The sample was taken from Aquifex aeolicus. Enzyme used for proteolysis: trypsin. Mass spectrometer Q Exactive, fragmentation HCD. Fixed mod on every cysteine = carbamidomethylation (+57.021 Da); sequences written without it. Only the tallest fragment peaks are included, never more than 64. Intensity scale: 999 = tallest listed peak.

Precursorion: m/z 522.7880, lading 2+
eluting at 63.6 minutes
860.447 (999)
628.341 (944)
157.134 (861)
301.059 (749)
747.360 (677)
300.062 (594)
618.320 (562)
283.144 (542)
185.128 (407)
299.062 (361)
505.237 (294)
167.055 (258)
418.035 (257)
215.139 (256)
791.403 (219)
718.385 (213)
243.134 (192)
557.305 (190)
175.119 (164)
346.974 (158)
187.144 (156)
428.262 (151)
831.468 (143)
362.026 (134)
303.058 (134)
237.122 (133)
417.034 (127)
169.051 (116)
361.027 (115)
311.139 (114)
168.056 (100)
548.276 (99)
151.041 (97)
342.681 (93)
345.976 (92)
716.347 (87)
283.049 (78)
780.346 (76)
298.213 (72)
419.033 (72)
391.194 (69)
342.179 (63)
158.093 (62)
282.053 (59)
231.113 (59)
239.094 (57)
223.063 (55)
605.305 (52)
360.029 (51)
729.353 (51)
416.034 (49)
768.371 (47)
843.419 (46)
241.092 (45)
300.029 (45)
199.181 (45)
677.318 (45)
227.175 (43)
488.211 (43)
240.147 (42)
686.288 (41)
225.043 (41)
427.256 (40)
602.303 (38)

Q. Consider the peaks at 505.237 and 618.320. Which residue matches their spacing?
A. The gap amounts to 113.083; the matching residue is leucine or isoleucine (L/I) at residue mass 113.084.

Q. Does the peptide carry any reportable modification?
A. No, none to report.

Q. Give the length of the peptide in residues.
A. Its length is 9 residues.

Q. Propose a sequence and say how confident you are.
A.
1. AILEINSER 99%

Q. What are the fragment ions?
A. 860.447: y7; 157.134: a2; 747.360: y6; 618.320: y5; 185.128: b2; 505.237: y4; 175.119: y1; 298.213: b3; 391.194: y3; 158.093: y1-NH3; 729.353: y6-H2O; 843.419: y7-NH3; 488.211: y4-NH3; 427.256: b4

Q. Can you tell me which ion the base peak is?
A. m/z 860.447 is labelled y7, which refers to the last 7 residues (LEINSER), charge 1+.